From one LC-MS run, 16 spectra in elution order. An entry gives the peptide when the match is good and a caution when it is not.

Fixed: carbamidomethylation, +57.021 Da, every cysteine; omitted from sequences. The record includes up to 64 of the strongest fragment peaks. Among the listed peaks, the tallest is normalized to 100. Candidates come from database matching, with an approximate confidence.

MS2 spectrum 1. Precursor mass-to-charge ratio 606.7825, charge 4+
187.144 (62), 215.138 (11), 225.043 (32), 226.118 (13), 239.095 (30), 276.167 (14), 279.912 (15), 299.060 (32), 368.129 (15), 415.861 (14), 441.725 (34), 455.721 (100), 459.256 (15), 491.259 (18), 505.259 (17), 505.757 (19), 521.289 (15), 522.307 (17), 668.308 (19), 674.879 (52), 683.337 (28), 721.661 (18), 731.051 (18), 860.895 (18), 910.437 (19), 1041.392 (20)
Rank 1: TIETRDGHVINESTQNHDDLE at M+1 [moderate]
Annotation: b2 (215.138), b8 (910.437), b8^2 (455.721), b9^2 (505.259), b12^2 (683.337), b19^3 (721.661), a2 (187.144), b9^2 M+1 (505.757)

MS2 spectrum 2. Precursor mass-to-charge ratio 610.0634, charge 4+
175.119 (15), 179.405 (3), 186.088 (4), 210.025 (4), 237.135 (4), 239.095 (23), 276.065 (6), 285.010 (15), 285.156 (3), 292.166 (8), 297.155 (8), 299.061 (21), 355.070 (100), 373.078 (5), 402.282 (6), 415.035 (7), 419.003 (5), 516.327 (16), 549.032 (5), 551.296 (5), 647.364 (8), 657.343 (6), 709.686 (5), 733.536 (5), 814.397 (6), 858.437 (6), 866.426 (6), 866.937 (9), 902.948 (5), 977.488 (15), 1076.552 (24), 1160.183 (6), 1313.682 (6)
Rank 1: YKQGGVASGFQHVVTNDMNVKR at M+2 [high]
Modifications: none
Theoretical neutral mass: 2434.2176 Da
Source protein: Macrophage-capping protein (LOC106560322, A0A1S3KJ37)
Annotation: y1 (175.119), y3 (402.282), y4 (516.327), y5 (647.364), y8 (977.488), y9 (1076.552), y15^2 (866.426), b2 (292.166), y7-H2O (858.437), y14-NH3^2 (814.397), internal-GGVA (285.156)

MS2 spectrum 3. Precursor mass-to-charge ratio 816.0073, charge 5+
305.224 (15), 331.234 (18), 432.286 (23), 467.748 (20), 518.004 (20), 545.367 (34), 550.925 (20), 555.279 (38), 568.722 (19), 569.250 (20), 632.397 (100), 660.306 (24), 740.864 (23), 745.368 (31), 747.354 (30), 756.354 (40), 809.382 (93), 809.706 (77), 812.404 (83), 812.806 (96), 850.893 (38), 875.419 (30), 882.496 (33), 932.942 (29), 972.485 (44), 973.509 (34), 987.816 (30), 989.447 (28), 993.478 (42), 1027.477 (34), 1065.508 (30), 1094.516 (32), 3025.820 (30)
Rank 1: CTVLRDNLHTEGDHTLDVKMRPTATDTNSYSITIAK at M+2 [high]
Modifications: only the fixed ones
Theoretical neutral mass: 4072.9946 Da
Annotation: y3 (331.234), y4 (432.286), y5 (545.367), y6 (632.397), y8 (882.496), b6 (745.368), b8 (972.485), b9^2 (555.279), b13^2 (756.354), b15^2 (875.419), b17^2 (989.447), b13-H2O^2 (747.354), b19-NH3^2 (1094.516)

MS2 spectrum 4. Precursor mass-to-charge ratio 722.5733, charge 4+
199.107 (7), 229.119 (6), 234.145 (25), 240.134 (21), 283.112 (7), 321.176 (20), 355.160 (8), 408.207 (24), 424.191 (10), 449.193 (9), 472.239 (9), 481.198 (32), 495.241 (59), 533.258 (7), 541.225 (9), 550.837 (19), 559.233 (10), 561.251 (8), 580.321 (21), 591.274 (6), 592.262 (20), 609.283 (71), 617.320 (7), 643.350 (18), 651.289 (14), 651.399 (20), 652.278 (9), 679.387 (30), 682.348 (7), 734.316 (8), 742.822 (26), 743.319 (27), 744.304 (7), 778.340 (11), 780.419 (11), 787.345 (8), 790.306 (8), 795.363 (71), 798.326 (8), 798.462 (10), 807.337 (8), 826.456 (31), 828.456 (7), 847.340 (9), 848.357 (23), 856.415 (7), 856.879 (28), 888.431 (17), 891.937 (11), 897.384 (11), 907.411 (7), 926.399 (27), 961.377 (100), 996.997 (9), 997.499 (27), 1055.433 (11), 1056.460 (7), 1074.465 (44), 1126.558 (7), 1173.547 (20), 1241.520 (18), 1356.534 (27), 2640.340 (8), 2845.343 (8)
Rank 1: M(ox)YLHNDGNLVVEKDGEEMWNSSSSK at M+2 [very high]
Modifications: oxidation on M1
Theoretical neutral mass: 2884.2644 Da
Source protein: Mannose-specific lectin (LOC106597230, A0A1S3QW80)
Annotation: y2 (234.145), y3 (321.176), y4 (408.207), y5 (495.241), y6 (609.283), y7 (795.363), y8 (926.399), y9 (1055.433), y11 (1241.520), y12 (1356.534), y13^2 (742.822), y14^2 (807.337), y15^2 (856.879), b3 (424.191), b4 (561.251), b6 (790.306), b7 (847.340), b8 (961.377), b8^2 (481.198), b9 (1074.465), b10 (1173.547), y6-H2O (591.274), y6-NH3 (592.262), y7-NH3 (778.340), y13-NH3^2 (734.316), y14-H2O^2 (798.326), y15-NH3^2 (848.357), b8-CH4SO (897.384), b9-H2O (1056.460), b16-NH3^2 (907.411), a2 (283.112), internal-VE (229.119), internal-VEKD (472.239), y13^2 M+1 (743.319)

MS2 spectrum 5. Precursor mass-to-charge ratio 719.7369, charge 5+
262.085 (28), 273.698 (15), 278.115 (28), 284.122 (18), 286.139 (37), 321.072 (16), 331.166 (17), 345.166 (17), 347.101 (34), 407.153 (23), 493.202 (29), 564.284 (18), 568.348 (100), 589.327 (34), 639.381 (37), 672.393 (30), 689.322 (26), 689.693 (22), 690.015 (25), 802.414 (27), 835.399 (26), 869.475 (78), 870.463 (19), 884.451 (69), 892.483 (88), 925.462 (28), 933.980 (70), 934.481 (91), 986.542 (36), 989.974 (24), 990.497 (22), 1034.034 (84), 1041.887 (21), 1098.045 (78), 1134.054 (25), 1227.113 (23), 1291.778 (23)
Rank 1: GYGEVLTTCCGEAEAQTCFDTKKATFQHAIAK at M+2 [low]
Annotation: y9 (986.542), y12^2 (672.393), y16^2 (933.980), y19^2 (1098.045), b3 (278.115), b4 (407.153), y16-NH3^2 (925.462), internal-GEV (286.139), internal-CGE (347.101), y16^2 M+1 (934.481)

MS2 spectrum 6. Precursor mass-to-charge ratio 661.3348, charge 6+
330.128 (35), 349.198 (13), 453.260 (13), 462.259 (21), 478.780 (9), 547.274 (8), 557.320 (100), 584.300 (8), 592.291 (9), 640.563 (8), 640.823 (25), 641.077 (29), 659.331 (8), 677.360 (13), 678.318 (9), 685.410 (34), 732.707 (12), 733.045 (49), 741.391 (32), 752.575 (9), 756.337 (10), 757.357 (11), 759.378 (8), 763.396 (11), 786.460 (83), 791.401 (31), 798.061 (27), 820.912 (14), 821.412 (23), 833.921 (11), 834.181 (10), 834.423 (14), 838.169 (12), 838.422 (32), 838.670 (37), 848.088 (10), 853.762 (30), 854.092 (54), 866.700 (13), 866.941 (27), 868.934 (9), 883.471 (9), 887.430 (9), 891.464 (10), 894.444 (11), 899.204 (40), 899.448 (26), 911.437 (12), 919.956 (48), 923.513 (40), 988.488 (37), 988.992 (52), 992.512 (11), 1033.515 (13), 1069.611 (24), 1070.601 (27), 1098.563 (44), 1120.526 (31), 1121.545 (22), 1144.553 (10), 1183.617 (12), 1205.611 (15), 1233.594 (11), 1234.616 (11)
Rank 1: AVAEELATERGYLPAASEKHGNWGAGLEMHTKPWVR at M+1 [high]
Modifications: none
Theoretical neutral mass: 3960.9693 Da
Source protein: Betaine--homocysteine S-methyltransferase 1 (bhmt, B5DGE7)
Annotation: y4 (557.320), y5 (685.410), y6 (786.460), y7 (923.513), y7^2 (462.259), y9 (1183.617), y11^2 (677.360), y13^2 (741.391), y14^2 (834.423), y15^2 (891.464), y16^2 (919.956), y17^2 (988.488), y17^3 (659.331), y22^3 (821.412), y23^3 (853.762), y7-H2O^2 (453.260), y16-NH3^2 (911.437), internal-AEE (330.128), internal-PAASEK (584.300), y23^3 M+1 (854.092), y17^2 M+1 (988.992)

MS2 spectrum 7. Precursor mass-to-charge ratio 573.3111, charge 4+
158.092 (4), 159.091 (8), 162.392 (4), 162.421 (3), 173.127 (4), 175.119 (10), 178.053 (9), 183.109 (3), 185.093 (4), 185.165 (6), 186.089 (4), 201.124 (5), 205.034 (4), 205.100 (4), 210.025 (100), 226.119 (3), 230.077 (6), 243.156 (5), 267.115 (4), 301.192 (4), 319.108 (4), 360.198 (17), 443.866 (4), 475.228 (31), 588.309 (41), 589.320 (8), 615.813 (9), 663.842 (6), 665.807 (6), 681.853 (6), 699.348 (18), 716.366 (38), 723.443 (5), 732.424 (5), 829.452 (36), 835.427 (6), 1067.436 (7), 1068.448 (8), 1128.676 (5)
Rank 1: KKVFDATADNASLVLQIDNAR at M+1 [high]
Modifications: none
Theoretical neutral mass: 2288.2125 Da
Source protein: Keratin, type I cytoskeletal 18 (LOC106583606, A0A1S3P782)
Annotation: y1 (175.119), y3 (360.198), y4 (475.228), y5 (588.309), y6 (716.366), y7 (829.452), y1-NH3 (158.092), y6-NH3 (699.348), b12-H2O^2 (615.813), internal-SL-CO (173.127), internal-NA (186.089), internal-SL (201.124), internal-DN (230.077)

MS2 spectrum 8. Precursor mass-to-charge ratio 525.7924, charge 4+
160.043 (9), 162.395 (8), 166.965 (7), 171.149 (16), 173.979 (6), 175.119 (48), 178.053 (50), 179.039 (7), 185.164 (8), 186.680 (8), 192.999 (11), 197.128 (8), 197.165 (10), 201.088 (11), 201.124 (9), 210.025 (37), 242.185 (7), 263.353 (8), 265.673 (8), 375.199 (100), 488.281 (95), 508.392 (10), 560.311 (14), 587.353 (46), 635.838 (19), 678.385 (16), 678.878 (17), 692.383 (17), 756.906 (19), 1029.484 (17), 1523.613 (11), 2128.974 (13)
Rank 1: KLELSDNRISGGLEVLAER at M+1 [high]
Modifications: none
Theoretical neutral mass: 2098.1382 Da
Annotation: y1 (175.119), y3 (375.199), y4 (488.281), y5 (587.353), b2 (242.185), b12^2 (635.838), b13^2 (692.383), b14^2 (756.906), internal-AE (201.088), internal-LS (201.124)

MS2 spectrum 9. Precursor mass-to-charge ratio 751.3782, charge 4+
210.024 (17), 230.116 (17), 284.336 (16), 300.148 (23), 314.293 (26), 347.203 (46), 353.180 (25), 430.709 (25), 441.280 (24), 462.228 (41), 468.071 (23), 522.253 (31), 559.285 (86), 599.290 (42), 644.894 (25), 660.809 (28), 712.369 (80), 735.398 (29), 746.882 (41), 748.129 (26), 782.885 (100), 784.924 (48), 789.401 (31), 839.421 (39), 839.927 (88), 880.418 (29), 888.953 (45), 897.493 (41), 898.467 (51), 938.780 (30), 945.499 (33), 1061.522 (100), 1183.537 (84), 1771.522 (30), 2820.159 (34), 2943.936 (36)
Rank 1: TSPTGRDYSAFHLSITELQGKIHDATR at M+1 [moderate]; TSPTGRDYSAFHLSITELQ(deam)GKIHDATR [very low]
Either deamidation, or the instrument picked a heavier isotope.
Source protein: Keratin, type I cytoskeletal 13 (LOC106600816, A0A1S3R829)
Annotation, assuming the first: y3 (347.203), y4 (462.228), y5 (599.290), y5^2 (300.148), y6 (712.369), y8 (897.493), y14^2 (784.924), b11 (1183.537), b12^2 (660.809), parent-NH3^4 (746.882)

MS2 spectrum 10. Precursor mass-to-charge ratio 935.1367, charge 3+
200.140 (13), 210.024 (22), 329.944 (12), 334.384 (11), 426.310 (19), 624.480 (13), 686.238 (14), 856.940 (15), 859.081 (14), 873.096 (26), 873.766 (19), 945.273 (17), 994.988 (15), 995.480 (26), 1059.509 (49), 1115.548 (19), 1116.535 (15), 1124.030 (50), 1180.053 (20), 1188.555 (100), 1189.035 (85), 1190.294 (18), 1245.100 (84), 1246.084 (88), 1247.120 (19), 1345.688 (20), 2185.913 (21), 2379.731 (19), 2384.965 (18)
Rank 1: IAKLEEELEEEQLNTEMVNDRLR at M+2 [low]
Annotation: y16^2 (994.988), y17^2 (1059.509), y18^2 (1124.030), y19^2 (1188.555), y20^2 (1245.100), y21^3 (873.096), b4 (426.310), internal-AK (200.140)

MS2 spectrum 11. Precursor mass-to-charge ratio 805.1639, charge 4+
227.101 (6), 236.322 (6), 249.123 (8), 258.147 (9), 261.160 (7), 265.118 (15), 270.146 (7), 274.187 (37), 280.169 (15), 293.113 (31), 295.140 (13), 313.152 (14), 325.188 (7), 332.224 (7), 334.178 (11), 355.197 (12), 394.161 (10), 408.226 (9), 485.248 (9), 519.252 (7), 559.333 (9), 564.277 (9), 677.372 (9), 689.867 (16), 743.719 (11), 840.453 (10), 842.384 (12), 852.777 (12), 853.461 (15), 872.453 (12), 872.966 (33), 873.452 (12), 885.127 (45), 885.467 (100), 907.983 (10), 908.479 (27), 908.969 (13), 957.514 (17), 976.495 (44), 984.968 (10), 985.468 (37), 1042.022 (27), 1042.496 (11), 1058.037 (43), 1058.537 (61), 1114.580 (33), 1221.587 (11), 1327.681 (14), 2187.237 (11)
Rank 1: GIYETPGGTILYHAHLDIETFTLDREVR at M+1 [high]
Modifications: none
Theoretical neutral mass: 3215.6251 Da
Source protein: Argininosuccinate synthase (ASSY, B5XAP9)
Annotation: y2 (274.187), y4 (559.333), y4^2 (280.169), y11^2 (689.867), y14^2 (872.453), y15^2 (907.983), y17^2 (1058.037), y18^2 (1114.580), y22^3 (852.777), y23^3 (885.127), b3 (334.178), b5 (564.277), b18^2 (976.495), internal-TPGG (313.152), internal-YET (394.161), internal-LYHA (485.248), y23^3 M+1 (885.467), y15^2 M+1 (908.479), y17^2 M+1 (1058.537)

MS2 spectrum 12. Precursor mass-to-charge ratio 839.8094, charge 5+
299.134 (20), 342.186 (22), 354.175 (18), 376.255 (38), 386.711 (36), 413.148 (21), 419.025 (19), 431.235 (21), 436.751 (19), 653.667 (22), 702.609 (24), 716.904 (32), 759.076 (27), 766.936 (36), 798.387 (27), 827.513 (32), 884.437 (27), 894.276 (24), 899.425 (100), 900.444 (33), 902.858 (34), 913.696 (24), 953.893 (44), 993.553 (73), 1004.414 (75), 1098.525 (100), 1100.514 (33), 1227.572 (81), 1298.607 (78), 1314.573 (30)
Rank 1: SNPMLPPHVVLAIAKGYGEVLTTCCGEAEAQTCFDTKK at M+2 [low]
Annotation: y3 (376.255), y6 (798.387), y7 (899.425), y9 (1098.525), y10 (1227.572), y11 (1298.607), y15^2 (902.858), b3 (299.134), b4-NH3 (413.148), internal-PML (342.186)

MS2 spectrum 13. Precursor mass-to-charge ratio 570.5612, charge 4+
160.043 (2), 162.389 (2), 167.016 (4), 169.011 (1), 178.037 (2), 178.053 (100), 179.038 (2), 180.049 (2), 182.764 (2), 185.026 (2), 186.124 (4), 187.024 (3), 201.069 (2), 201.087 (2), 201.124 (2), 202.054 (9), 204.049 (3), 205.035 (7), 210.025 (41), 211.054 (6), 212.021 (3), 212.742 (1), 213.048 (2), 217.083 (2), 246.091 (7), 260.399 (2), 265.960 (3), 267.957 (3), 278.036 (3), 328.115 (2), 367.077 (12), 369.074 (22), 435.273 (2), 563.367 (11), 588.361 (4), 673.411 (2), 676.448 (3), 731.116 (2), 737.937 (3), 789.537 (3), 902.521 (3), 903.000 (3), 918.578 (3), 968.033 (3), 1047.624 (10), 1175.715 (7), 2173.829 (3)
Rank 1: MNVESEIEAVKEELIFLRK at M+2 [very high]
Modifications: none
Theoretical neutral mass: 2276.2086 Da
Source protein: Keratin, type I cytoskeletal 18 (LOC106583606, A0A1S3P782)
Annotation: y4 (563.367), y5 (676.448), y6 (789.537), y7 (918.578), y8 (1047.624), y9 (1175.715), y9^2 (588.361), y11^2 (673.411), y12^2 (737.937), y15^2 (902.521), b2 (246.091)

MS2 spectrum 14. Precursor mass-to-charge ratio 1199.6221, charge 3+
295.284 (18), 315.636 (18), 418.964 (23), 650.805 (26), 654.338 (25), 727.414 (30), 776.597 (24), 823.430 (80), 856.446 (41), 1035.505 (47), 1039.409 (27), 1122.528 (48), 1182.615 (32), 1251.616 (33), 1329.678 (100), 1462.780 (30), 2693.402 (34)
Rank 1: ATRAVEVEPSAAFLNTNDVFVLKSPDAMFLWR at M+2 [high]
Modifications: none
Theoretical neutral mass: 3593.8341 Da
Source protein: Gelsolin (LOC106584171, A0A1S3PAL0)
Annotation: y6 (823.430), y8 (1035.505), y9 (1122.528), y12 (1462.780), b7 (727.414), b8 (856.446), b12 (1182.615), b13 (1329.678)

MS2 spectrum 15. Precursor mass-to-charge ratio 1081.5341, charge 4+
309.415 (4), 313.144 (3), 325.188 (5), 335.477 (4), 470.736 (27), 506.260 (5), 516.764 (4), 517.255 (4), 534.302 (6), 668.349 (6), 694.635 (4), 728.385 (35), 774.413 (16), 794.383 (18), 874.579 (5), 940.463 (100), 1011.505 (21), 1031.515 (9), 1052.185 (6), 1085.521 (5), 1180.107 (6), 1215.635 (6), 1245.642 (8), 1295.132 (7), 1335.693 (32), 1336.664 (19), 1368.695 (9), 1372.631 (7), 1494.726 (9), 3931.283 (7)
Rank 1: AFAADKAVQELAQEDFVMLN(deam)LIHETSDPNLAPDGHYVPR [low]; AFAADKAVQELAQEDFVMLNLIHETSDPNLAPDGHYVPR at M+1 [low]
Either deamidation, or the instrument picked a heavier isotope.
Annotation, assuming the first: y4 (534.302), y6 (728.385), y8 (940.463), y8^2 (470.736), y9 (1011.505), y9^2 (506.260), y12 (1335.693), y12^2 (668.349), y21^2 (1180.107), y23^2 (1295.132), y24^2 (1368.695), b8 (774.413), b10 (1031.515), b12 (1215.635), b15^2 (794.383), b27^2 (1494.726), internal-PNL (325.188)

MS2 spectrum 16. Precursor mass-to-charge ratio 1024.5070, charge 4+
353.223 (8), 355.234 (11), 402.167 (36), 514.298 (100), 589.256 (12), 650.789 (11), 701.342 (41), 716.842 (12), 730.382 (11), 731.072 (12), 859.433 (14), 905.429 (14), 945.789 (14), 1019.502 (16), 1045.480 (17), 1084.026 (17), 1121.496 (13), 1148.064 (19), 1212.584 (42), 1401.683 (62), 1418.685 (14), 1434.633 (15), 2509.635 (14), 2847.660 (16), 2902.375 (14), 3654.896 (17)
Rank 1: GIAITTIKQGM(ox)EPPTFTGWFQAWDPKMWETDPLER at M+1 [low]
Annotation: y4 (514.298), y6 (730.382), y7 (859.433), y8 (1045.480), y11 (1401.683), y11^2 (701.342), y23^3 (945.789), b4 (355.234)

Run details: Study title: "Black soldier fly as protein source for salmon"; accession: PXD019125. The sample was taken from Salmo salar. Experimental condition: material: skin mucus; time: 7 weeks of feeding. Digestion of the proteins employed trypsin. These are HCD spectra acquired on Q Exactive.